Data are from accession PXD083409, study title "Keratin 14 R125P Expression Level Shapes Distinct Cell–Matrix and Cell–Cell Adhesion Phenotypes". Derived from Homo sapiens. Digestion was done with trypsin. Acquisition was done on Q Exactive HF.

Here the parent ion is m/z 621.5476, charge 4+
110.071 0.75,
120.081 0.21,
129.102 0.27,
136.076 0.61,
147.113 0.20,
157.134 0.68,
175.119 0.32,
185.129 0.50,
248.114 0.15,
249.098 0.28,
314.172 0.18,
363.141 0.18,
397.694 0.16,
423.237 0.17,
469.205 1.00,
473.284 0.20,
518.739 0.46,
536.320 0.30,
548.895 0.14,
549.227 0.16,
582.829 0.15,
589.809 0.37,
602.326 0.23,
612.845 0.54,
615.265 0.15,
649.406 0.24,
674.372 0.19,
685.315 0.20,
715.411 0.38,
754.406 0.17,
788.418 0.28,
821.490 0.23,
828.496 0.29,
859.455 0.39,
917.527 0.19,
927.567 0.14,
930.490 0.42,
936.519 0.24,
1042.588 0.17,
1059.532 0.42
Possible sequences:
- QHNPPSDRDAEHYDTAILFTR - 90%
Modified residues: none
Molecular formula: C107H159N33O36
Theoretical neutral mass: 2482.1625 Da
Precursor mass error: -0.5 ppm
Explained intensity: 31%
Bond coverage: 6 of 20
Source protein: A disintegrin and metalloproteinase with thrombospondin motifs 1 (ADAMTS1, Q9UHI8)
Organism: Homo sapiens
Measured neutral mass: 2482.161 Da
Order not shown by the fragments: Q1-Y13, T15-A16, F19-T20
Identified fragments:
175.119 → y1
423.237 → y3
536.320 → y4
649.406 → y5
821.490 → y7
936.519 → y8
248.114 → b2-H2O
249.098 → b2-NH3
363.141 → b3-NH3
615.265 → b11-H2O 2+
110.071 → imm. H
120.081 → imm. F
136.076 → imm. Y